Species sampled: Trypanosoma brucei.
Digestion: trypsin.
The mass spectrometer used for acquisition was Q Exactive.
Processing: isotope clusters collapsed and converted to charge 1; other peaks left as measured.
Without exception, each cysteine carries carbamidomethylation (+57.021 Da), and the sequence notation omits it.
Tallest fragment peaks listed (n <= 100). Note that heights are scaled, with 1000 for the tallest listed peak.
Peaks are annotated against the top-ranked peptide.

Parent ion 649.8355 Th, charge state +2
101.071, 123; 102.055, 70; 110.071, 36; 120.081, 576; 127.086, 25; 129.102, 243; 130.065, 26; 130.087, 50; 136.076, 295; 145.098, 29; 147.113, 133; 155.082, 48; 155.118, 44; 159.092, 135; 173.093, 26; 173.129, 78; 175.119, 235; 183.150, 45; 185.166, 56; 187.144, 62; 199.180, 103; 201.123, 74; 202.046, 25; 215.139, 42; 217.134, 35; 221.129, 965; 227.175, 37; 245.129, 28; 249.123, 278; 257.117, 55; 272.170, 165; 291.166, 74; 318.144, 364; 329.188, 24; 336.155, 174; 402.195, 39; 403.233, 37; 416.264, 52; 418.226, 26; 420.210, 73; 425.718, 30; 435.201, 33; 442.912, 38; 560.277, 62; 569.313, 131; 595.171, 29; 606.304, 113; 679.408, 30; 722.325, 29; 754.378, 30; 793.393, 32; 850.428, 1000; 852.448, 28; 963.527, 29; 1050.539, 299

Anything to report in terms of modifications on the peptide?
No, nothing to report.

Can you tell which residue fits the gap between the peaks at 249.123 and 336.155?
Measured gap 87.032 versus residue mass 87.032: a match to serine (S).

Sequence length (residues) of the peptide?
Length: 12 residues.

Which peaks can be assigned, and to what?
102.055 (imm. E); 120.081 (imm. F); 129.102 (y1-H2O); 130.087 (y1-NH3); 147.113 (y1); 173.129 (int. SL-CO); 201.123 (int. SL); 217.134 (int. PF-CO); 221.129 (a2); 245.129 (int. PF); 249.123 (b2); 291.166 (y3); 318.144 (b3-H2O); 336.155 (b3); 402.195 (y4-H2O); 420.210 (y4); 425.718 (y8++); 606.304 (y6); 850.428 (y8); 1050.539 (y10)

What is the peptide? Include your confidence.
TFSLPFSVESGK - 0.99

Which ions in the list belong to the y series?
y1, y3, y4, y6, y8 and y10.

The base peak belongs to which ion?
The ion observed at m/z 850.428 is y8. It represents the last 8 residues (PFSVESGK), charge 1+.

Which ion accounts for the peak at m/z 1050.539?
The identity of the m/z 1050.539 peak is y10: the last 10 residues (SLPFSVESGK), charge 1+.

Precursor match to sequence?
Taking 649.8350 as the calculated m/z, the error equals +0.8 ppm.